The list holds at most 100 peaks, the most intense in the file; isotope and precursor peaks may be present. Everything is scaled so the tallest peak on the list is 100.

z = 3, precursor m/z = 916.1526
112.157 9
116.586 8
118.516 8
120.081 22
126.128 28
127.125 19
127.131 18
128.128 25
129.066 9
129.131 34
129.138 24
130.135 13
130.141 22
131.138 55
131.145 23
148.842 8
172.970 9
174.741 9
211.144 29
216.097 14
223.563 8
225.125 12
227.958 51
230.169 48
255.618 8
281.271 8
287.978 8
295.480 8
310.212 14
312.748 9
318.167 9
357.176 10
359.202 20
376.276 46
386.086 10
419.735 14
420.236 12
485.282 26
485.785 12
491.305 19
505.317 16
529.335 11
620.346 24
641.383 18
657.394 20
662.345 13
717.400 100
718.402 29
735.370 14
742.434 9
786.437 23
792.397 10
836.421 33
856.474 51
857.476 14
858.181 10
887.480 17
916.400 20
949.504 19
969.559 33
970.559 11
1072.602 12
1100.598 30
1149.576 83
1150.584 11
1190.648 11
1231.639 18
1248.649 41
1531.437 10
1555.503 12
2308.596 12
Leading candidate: [+229.1629]-NSPLTNIMMSELNELLPEDK[+229.1629] (99%)
Modified residues: a TMT 6/10/11-plex tag on the N-terminus and a TMT 6/10/11-plex tag on K20; Molecular formula: C113[13C]8H202N26[15N]2O39S2; Precursor mass error: +0.9 ppm; Cleavages seen: 11 of 19; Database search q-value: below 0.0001; Species: Drosophila melanogaster; Precursor neutral mass: 2745.436 Da
Peak assignments: y4 at 717.400, reporter at 131.138, b6 at 856.474, whole tag at 230.169, y1 at 376.276, reporter at 129.131, b7 at 969.559, b8 at 1100.598, y4 iso1 at 718.402, reporter at 126.128, reporter at 128.128, y3 at 620.346, reporter at 129.138, reporter at 131.145, reporter at 130.141, y4(2+) at 359.202, y2 at 491.305, reporter at 127.125, reporter at 127.131, b9 at 1231.639, b4 at 641.383, b6 iso1 at 857.476, reporter at 130.135, y7 at 1072.602, b7 iso1 at 970.559, internal ELN at 357.176, b5 at 742.434

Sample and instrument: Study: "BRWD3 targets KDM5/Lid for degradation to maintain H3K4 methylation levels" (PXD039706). Species sampled: Drosophila melanogaster. Experimental condition: material: embryos; time: 18-24 h after egg laying; extract: anti-HA immunoprecipitation; mixed conditions: BRWD3-HA IP and Oregon-R control IP, 3 replicates each. The enzyme used for digestion was trypsin. MS instrument: Orbitrap Fusion | fragmentation: HCD.